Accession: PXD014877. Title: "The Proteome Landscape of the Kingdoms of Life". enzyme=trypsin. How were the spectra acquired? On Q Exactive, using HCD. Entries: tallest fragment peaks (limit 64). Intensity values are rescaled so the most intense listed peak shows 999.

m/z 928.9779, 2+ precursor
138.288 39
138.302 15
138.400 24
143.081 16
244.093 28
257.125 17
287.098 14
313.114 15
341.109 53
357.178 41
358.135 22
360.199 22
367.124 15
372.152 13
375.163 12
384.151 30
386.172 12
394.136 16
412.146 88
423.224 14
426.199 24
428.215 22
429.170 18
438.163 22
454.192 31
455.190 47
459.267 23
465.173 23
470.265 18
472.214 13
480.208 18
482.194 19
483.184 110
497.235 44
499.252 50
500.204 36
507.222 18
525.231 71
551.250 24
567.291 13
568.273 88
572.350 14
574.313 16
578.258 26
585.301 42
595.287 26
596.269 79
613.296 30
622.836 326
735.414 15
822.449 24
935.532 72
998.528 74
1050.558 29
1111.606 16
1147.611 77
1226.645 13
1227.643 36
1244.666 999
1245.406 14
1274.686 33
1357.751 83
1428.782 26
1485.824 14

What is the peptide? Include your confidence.
AANN(+0.98)GALPPDLSYIVNAR (confidence 95%); else AAN(+0.98)NGALPPDLSYIVNAR (confidence 5%)
The doubt is over which residue is modified.

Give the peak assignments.
y3 360.199, y4 459.267, y5 572.350, y6 735.414, y7 822.449, y8 935.532, y9 1050.558, y10 1147.611, y10²⁺ 574.313, y11 1244.666, y11²⁺ 622.836, y12 1357.751, y13 1428.782, y14 1485.824, b2 143.081, b3 257.125, b4 372.152, b5 429.170, b6 500.204, b7 613.296, y11-H2O 1226.645, y11-NH3 1227.643, b5-NH3 412.146, b6-H2O 482.194, b6-NH3 483.184, b7-H2O 595.287, b7-NH3 596.269, a6 472.214, a7 585.301, internal N(+0.98)GA 244.093, internal NN(+0.98)G 287.098, internal N(+0.98)GAL 357.178, internal ANN(+0.98)G 358.135, internal LPPD 423.224

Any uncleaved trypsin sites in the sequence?
No, none.